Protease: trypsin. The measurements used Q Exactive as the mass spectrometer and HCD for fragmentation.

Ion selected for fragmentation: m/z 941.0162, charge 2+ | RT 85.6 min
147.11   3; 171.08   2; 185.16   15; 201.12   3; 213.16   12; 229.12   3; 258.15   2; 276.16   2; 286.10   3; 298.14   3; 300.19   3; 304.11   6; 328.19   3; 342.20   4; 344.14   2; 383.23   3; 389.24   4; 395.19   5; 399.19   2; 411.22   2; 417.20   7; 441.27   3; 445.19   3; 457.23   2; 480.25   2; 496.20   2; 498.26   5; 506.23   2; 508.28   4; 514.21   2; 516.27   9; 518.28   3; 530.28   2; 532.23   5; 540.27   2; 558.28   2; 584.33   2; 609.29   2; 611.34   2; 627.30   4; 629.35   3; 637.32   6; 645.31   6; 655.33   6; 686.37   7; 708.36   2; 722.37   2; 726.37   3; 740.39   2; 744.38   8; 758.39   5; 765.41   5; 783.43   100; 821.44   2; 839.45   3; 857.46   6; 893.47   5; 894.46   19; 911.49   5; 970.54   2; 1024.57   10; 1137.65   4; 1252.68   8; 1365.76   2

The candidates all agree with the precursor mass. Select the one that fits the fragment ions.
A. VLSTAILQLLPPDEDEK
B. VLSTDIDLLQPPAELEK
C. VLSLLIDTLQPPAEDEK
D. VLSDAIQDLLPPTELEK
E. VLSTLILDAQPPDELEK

B, which is VLSTDIDLLQPPAELEK.

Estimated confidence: high, 99%
Assigned peaks: y1 at 147.11 | a2 at 185.16 | int LS at 201.12 | b2 at 213.16 | int DI at 229.12 | y2-H2O at 258.15 | y2 at 276.16 | int STD-H2O at 286.10 | int PAE at 298.14 | b3 at 300.19 | int STD at 304.11 | int IDL at 342.20 | int DID at 344.14 | b4-H2O at 383.23 | y3 at 389.24 | int PPAE at 395.19 | int PAEL at 411.22 | int LSTD at 417.20 | int TDID at 445.19 | int DIDL at 457.23 | b5-H2O at 498.26 | int PPAEL at 508.28 | b5 at 516.27 | y4 at 518.28 | int PAELE at 540.27 | b6-H2O at 611.34 | b6 at 629.35 | int PPAELE at 637.32 | y6 at 686.37 | b7-H2O at 726.37 | b7 at 744.38 | y7-H2O at 765.41 | y7 at 783.43 | b8-H2O at 839.45 | b8 at 857.46 | y8-H2O at 893.47 | y8-NH3 at 894.46 | y8 at 911.49 | b9 at 970.54 | y9 at 1024.57 | y10 at 1137.65 | y11 at 1252.68 | y12 at 1365.76